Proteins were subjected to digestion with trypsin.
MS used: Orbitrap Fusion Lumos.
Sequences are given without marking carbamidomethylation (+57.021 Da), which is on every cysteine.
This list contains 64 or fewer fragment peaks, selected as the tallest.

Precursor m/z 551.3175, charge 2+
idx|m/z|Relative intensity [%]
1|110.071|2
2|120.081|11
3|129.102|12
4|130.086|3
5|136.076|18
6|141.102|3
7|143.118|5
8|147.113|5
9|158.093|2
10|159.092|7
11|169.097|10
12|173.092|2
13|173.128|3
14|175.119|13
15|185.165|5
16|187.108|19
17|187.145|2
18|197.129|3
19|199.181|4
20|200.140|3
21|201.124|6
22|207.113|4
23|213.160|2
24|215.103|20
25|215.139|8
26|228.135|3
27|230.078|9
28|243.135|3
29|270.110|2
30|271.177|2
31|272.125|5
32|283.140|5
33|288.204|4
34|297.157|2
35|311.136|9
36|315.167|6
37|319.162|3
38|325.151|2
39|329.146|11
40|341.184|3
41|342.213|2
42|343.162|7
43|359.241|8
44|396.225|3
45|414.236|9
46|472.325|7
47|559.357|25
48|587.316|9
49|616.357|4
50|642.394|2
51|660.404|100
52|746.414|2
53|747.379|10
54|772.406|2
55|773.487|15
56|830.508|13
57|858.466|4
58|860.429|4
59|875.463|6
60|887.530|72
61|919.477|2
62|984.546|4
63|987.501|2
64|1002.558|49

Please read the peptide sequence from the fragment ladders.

The precursor sits at m/z 551.3175 with charge 2+, so the neutral mass is 1100.620 Da.

y ladder as read from the C-terminus, with water plus a proton (19.018) as the base:
y1 175.119: +156.101 = R
y2 288.204: +113.085 = L/I
y3 359.241: +71.037 = A
y4 472.325: +113.084 = L/I
y5 559.357: +87.032 = S
y6 660.404: +101.047 = T
y7 773.487: +113.083 = L/I
y8 830.508: +57.021 = G
y9 887.530: +57.022 = G
y10 1002.558: +115.028 = D
Remainder from the last y ion to MH+: 99.07 = V

b series, read from the N-terminus, starting from a proton (1.007):
b2 215.103: +214.096 = possibly D + V
b3 272.125: +57.022 = G
b4 329.146: +57.021 = G

The peptide assignment is VDGGITSIALR, for which the calculated mass is 1100.619 Da. The ladders do not distinguish L from I.

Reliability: 0.99
Ions assigned: 660.404 is y6, 887.530 is y9, 1002.558 is y10, 559.357 is y5, 215.103 is b2, 187.108 is a2, 773.487 is y7, 175.119 is y1, 830.508 is y8, 329.146 is b4, 311.136 is b4-H2O, 230.078 is internal DGG, 359.241 is y3, 215.139 is internal IT, 472.325 is y4, 343.162 is internal DGGI, 201.124 is internal SI, 272.125 is b3, 984.546 is y10-H2O, 288.204 is y2, 228.135 is internal GGI, 197.129 is internal IT-H2O, 173.128 is internal SI-CO, 271.177 is y2-NH3, 642.394 is y6-H2O, 187.145 is internal IT-CO, 342.213 is y3-NH3, 158.093 is y1-NH3